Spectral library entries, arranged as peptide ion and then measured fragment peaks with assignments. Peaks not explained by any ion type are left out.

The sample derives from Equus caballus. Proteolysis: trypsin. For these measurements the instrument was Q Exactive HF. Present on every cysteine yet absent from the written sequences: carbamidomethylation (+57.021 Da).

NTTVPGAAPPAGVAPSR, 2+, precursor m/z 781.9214
155.082:6 (int(PG))
175.119:4 (y1+)
216.098:27 (b2+)
226.119:18 (int(PGA))
297.156:18 (int(PGAA))
299.136:57 (b3-H2O+)
300.120:5 (b3-NH3+)
317.147:6 (b3+)
398.205:7 (b4-H2O+)
754.422:6 (y8+)
834.445:5 (y9-NH3+)
851.479:33 (y9+)
922.506:6 (y10+)
1050.570:5 (y12+)
1147.624:100 (y13+)
Reliability: 99%

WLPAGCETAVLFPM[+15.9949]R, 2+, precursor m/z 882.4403
159.092:44 (immonium W)
175.119:29 (y1+)
226.119:43 (int(PAG))
272.176:100 (a2+)
300.172:22 (b2+)
355.209:71 (y3-CH4SO+)
386.150:23 (int(PAGC))
402.181:13 (y3-NH3+)
419.208:65 (y3+)
502.277:40 (y4-CH4SO+)
515.194:28 (int(PAGCE))
566.277:43 (y4+)
615.364:57 (y5-CH4SO+)
616.241:11 (int(PAGCET))
679.359:32 (y5+)
714.430:45 (y6-CH4SO+)
778.428:22 (y6+)
785.470:37 (y7-CH4SO+)
849.465:27 (y7+)
886.518:56 (y8-CH4SO+)
950.513:25 (y8+)
986.432:14 (b9+)
1015.560:38 (y9-CH4SO+)
1232.611:79 (y11-CH4SO+)
1296.613:21 (y11+)
1303.651:45 (y12-CH4SO+)
1367.652:18 (y12+)
1400.702:85 (y13-CH4SO+)
1464.692:13 (y13+)
Reliability: 99%